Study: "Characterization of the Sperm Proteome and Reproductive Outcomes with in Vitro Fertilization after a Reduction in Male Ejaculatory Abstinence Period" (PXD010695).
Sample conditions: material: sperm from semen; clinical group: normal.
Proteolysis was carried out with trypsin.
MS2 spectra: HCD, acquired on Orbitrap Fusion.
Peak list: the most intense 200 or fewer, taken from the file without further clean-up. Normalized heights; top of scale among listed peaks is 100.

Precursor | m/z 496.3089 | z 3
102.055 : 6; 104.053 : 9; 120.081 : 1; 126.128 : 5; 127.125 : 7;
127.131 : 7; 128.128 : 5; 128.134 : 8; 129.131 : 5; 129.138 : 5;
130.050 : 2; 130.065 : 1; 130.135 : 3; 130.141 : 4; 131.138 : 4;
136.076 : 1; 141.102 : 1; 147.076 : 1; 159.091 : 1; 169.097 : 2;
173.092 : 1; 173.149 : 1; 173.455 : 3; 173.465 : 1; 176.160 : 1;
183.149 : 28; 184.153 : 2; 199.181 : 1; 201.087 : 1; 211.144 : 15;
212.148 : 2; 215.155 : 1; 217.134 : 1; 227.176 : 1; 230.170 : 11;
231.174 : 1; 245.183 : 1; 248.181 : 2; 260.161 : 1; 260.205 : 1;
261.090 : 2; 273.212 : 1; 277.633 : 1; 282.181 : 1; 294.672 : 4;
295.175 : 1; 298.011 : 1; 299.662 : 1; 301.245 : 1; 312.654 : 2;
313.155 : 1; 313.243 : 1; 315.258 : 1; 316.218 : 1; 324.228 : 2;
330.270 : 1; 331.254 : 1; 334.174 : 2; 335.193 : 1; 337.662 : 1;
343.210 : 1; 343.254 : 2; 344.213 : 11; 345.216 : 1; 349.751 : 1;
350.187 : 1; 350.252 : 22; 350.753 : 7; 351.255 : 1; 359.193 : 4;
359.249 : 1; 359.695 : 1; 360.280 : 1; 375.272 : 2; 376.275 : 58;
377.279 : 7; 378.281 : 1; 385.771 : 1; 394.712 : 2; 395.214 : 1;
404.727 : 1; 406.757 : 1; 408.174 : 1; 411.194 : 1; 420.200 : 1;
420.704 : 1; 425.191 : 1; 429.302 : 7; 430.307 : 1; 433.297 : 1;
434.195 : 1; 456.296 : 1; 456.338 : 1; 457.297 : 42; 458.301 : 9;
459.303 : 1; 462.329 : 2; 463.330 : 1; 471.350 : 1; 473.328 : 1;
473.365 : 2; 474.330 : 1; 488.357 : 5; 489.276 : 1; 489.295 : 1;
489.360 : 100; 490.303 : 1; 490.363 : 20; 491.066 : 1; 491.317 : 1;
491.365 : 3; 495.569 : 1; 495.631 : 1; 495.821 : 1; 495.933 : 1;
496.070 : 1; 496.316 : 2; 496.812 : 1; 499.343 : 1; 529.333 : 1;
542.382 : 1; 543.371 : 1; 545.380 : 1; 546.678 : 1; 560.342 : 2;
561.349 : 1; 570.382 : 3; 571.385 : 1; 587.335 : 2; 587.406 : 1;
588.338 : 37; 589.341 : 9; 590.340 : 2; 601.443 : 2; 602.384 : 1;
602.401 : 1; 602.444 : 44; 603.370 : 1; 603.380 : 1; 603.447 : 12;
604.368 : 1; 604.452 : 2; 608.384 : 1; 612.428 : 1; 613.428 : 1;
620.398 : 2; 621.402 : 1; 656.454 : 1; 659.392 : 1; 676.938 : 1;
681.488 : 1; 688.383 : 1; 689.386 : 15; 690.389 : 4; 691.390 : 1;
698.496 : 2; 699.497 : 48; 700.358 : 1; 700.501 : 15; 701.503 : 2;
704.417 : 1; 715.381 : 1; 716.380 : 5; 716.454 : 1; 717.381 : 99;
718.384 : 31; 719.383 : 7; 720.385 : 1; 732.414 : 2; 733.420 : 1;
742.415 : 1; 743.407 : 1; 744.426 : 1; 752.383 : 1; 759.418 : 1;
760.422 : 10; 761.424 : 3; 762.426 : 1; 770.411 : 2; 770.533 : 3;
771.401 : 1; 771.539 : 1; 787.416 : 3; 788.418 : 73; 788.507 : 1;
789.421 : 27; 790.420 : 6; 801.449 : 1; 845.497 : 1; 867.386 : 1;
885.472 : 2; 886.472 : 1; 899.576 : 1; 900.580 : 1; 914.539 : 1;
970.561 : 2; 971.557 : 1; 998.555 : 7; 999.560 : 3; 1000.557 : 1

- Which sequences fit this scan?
  * (+229.16)-NIMEAPLLK(+229.16): 99%

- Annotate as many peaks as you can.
  y_1 376.275
y_2 489.360
y_2++ 245.183
y_3 602.444
y_4 699.497
y_4++ 350.252
y_5 770.533
y_5++ 385.771
y_6 899.576
b_1 344.213
b_2 457.297
b_3 588.338
b_4 717.381
b_5 788.418
b_6 885.472
b_7 998.555
y_1-NH3 359.249
y_2-H2O 471.350
y_4-H2O 681.488
b_4-NH3 700.358
b_5-H2O 770.411
a_1 316.218
a_2 429.302
a_3 560.342
a_4 689.386
a_5 760.422
a_7 970.561
AP-CO internal 141.102
AP internal 169.097
EA-CO internal 173.092
PL-CO internal 183.149
LL-CO internal 199.181
EA internal 201.087
PL internal 211.144
LL internal 227.176
ME internal 261.090
APL internal 282.181
PLL internal 324.228
imm(E) 102.055
imm(M) 104.053
tag ion 230.170
reporter 126.128
reporter 127.125
reporter 127.131
reporter 128.128
reporter 128.134
reporter 129.131
reporter 129.138
reporter 130.135
reporter 130.141
reporter 131.138
PL-CO internal isotope 184.153
PL internal isotope 212.148
tag ion isotope 231.174
b_1 isotope 345.216
y_4++ isotope 350.753
y_4++ 2nd isotope 351.255
y_1 isotope 377.279
y_1 2nd isotope 378.281
a_2 isotope 430.307
b_2 isotope 458.301
b_2 2nd isotope 459.303
y_2 isotope 490.363
y_2 2nd isotope 491.365
a_3 isotope 561.349
b_3 isotope 589.341
b_3 2nd isotope 590.340
y_3 isotope 603.447
y_3 2nd isotope 604.452
a_4 isotope 690.389
a_4 2nd isotope 691.390
y_4 isotope 700.501
y_4 2nd isotope 701.503
b_4 isotope 718.384
b_4 2nd isotope 719.383
b_4 3rd isotope 720.385
a_5 isotope 761.424
a_5 2nd isotope 762.426
y_5 isotope 771.539
b_5 isotope 789.421
b_5 2nd isotope 790.420
b_6 isotope 886.472
y_6 isotope 900.580
a_7 isotope 971.557
b_7 isotope 999.560
b_7 2nd isotope 1000.557

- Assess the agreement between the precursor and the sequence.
  Referenced to the computed m/z of 496.3071, the error is +3.6 ppm.

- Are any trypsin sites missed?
  No.

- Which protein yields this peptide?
  Dynein axonemal heavy chain 5 (DNAH5, Q8TE73), residues 1518 to 1526; it is shared, with other genes numbering 1.

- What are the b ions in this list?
  b1, b2, b3, b4, b5, b6 and b7.